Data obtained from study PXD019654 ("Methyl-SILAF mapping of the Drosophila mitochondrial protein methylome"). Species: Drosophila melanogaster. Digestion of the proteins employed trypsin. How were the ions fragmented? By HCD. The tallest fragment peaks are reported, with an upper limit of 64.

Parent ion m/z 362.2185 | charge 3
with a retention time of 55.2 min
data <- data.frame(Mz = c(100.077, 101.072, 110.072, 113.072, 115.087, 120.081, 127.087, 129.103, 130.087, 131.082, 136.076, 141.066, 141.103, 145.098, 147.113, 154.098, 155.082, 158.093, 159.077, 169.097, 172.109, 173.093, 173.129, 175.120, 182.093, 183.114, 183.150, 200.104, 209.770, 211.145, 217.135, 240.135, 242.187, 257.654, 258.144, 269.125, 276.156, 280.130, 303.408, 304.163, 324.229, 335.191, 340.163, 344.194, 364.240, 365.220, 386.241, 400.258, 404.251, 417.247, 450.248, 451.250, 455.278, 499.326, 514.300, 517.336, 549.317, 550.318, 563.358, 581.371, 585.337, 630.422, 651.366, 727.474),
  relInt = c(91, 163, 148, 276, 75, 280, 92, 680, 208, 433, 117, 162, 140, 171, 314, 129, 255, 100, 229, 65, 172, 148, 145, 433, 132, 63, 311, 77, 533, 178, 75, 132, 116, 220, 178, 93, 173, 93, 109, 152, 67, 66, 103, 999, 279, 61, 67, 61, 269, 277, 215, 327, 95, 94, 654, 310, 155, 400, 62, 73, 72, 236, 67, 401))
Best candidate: GTQAPLLKEK (prob. 0.99)
Modified residues: none; Precursor mass error: +4.5 ppm; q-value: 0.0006; Source protein: Adenylate kinase 2 (Ak2, Q9U915); Protein positions: 32-41; Species: Drosophila melanogaster; Measured neutral mass: 1083.634 Da; Order not shown by the fragments: G1-T2, Q3-A4
Interpreted peaks: 129.103 y1-H2O, 131.082 a2, 727.474 y6, 147.113 y1, 517.336 y4, 364.240 y6++, 404.251 y3, 630.422 y5, 159.077 b2, 130.087 y1-NH3, 258.144 y2-H2O, 276.156 y2, 101.072 Q immonium, 141.066 b2-H2O, 340.163 b4-H2O, 455.278 y8-NH3++, 499.326 y4-H2O, 269.125 b3-H2O, 581.371 int(PLLKE), 386.241 y3-H2O, 324.229 int(PLL)